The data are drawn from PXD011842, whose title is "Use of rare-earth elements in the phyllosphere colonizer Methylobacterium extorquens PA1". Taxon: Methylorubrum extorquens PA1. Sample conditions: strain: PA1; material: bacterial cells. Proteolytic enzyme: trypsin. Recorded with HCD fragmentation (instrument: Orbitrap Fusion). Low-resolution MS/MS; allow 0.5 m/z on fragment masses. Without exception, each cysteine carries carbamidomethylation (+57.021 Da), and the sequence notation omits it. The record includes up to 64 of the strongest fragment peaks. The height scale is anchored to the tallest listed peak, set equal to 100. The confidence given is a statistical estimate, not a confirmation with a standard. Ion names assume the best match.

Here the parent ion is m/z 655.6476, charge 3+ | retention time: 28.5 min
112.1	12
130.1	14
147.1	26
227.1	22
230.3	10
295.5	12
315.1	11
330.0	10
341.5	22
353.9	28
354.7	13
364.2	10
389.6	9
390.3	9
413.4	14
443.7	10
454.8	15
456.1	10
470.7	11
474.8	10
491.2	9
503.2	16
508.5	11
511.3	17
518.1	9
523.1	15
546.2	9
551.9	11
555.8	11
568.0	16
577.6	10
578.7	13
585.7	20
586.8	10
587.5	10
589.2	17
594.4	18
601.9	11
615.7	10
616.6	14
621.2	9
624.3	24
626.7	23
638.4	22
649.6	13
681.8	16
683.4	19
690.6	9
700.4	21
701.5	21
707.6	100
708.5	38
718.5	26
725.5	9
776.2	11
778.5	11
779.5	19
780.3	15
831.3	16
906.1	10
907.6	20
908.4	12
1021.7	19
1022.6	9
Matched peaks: y(1) +K 147.1; y(6) 707.6; y(7) +A 778.5; y(8) +E 907.6; y(9) +N 1021.7; y(13)(2+) 725.5; y(14)(2+) +T 776.2; b(7) 718.5; b(7)-H2O 700.4; y(4) or y(9)(2+) 511.3; b(11)(2+) or y(16)(3+) 594.4; y(6)+i 708.5; y(8)+i 908.4; y(9)+i 1022.6
Suggested sequence: ANTQTSN[Deamidated]PENEAPVHVQK
Certainty: favoured
Alternative assignments: AN[Deamidated]TQTSNPENEAPVHVQK (outside chance); ANTQTSNPEN[Deamidated]EAPVHVQK (outside chance)
The peaks do not settle the modification site.
Source protein: Small ribosomal subunit protein uS9 (rpsI, A9W606)
Species: Methylorubrum extorquens